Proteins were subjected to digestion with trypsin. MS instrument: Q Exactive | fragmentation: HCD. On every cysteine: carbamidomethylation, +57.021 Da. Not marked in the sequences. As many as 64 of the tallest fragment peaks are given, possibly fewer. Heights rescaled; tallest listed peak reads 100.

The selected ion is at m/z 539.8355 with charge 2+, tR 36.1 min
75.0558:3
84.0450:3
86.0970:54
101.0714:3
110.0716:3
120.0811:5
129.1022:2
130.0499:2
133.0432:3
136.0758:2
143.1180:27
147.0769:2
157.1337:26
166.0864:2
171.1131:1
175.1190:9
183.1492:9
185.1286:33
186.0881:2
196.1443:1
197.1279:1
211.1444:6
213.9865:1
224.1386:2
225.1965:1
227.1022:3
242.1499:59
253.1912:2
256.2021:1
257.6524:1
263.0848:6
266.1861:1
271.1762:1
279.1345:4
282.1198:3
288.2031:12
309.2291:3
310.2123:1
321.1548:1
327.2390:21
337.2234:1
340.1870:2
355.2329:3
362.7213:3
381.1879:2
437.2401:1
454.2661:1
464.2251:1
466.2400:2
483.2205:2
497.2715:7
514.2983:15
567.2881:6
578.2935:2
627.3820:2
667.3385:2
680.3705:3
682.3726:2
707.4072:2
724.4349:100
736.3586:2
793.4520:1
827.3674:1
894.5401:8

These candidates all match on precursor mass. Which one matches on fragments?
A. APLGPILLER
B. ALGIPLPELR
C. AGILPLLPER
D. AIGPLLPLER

Best fit: B
Matched ions (b and y): 1 for A, 10 for B, 7 for C and 6 for D.

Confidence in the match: 99%
Matched peaks:
84.0450: imm. E-H2O
86.0970: imm. L/I
143.1180: LG-CO internal
157.1337: a2
171.1131: LG internal
175.1190: y1
183.1492: IP-CO internal
185.1286: b2
211.1444: IP internal
224.1386: b3-H2O
227.1022: PE internal
242.1499: b3
271.1762: y2-NH3
288.2031: y2
327.2390: a4
337.2234: b4-H2O
340.1870: LPE internal
355.2329: b4
362.7213: y6(2+)
437.2401: PLPE internal
497.2715: y4-NH3
514.2983: y4
627.3820: y5
707.4072: y6-NH3
724.4349: y6
894.5401: y8